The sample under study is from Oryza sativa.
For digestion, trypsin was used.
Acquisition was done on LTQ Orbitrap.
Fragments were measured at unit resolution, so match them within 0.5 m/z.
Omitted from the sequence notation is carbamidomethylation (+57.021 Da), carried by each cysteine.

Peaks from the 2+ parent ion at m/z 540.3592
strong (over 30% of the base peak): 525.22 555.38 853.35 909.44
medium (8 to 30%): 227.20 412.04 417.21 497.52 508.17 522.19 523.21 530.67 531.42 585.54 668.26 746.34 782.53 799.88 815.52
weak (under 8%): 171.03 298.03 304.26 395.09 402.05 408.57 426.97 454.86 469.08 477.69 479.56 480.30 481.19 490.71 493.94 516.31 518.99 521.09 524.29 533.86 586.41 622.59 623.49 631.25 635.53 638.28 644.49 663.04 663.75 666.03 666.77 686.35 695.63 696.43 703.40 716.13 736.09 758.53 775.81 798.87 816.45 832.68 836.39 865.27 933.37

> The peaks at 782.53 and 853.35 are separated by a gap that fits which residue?
A residue mass of 71.04, that of alanine (A), matches the observed gap of 70.82.

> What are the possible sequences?
IIANIPPLTK
Confidence in the match: confident, 99%

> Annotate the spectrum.
y5 at 555.38 | y6 at 668.26 | y7 at 782.53 | y8 at 853.35 | b2 at 227.20 | b3 at 298.03 | b4 at 412.04 | b5 at 525.22 | b9 at 933.37 | y8-NH3 at 836.39 | b4-NH3 at 395.09 | b5-NH3 at 508.17 | b8-NH3 at 815.52 | precursor-H2O^2 at 531.42 | b8-NH3 iso1 at 816.45